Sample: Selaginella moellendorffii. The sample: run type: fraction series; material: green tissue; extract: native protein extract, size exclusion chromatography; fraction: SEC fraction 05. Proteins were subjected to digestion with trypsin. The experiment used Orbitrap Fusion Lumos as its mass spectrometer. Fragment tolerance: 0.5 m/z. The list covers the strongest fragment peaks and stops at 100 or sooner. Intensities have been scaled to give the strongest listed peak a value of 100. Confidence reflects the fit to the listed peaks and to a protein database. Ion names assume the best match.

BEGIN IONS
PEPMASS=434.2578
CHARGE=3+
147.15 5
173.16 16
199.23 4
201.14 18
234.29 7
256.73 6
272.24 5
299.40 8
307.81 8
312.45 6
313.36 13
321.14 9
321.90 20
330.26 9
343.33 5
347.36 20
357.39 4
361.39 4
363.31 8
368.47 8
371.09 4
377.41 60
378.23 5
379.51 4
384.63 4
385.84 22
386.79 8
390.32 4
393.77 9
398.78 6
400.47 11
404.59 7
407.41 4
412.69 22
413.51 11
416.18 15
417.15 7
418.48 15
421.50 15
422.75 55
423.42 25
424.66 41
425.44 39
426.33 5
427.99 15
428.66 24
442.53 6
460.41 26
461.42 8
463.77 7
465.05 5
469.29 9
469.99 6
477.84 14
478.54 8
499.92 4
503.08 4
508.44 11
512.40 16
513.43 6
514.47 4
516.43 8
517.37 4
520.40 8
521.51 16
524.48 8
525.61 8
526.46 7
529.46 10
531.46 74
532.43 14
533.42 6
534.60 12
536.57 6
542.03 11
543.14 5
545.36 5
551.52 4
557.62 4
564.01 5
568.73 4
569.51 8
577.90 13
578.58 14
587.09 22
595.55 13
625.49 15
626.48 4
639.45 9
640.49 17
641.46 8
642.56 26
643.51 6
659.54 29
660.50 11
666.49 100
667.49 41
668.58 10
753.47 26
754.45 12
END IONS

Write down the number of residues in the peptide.
Its length is 11 residues.

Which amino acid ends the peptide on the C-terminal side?
Lysine, i.e. K.

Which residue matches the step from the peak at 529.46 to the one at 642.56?
The gap amounts to 113.10; the matching residue is leucine or isoleucine (L/I) at residue mass 113.08.

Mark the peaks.
147.15,y1
234.29,y2
330.26,y3-NH3 or y6^2+
347.36,y3
385.84,b6^2+ or b10^3+
421.50,b7^2+
460.41,y4
461.42,y4 isotope
477.84,b8^2+
512.40,b4-NH3
529.46,b4
531.46,y5
532.43,y5 isotope
534.60,b9^2+
577.90,b10^2+ or y10-H2O^2+
587.09,y10^2+
642.56,b5
643.51,b5 isotope
659.54,y6
660.50,y6 isotope

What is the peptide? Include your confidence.
KRDELQALLSK
Chance of being right: 99%

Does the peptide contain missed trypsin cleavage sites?
2 skipped, after K1 and R2.

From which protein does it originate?
Golgi apparatus membrane protein TVP15 (SELMODRAFT_165673, D8QVW4), residues 192 to 202.

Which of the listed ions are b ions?
b4, b5, b7, b8 and b9.

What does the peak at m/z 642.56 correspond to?
m/z 642.56 = b5; the first 5 residues (KRDEL), charge 1+.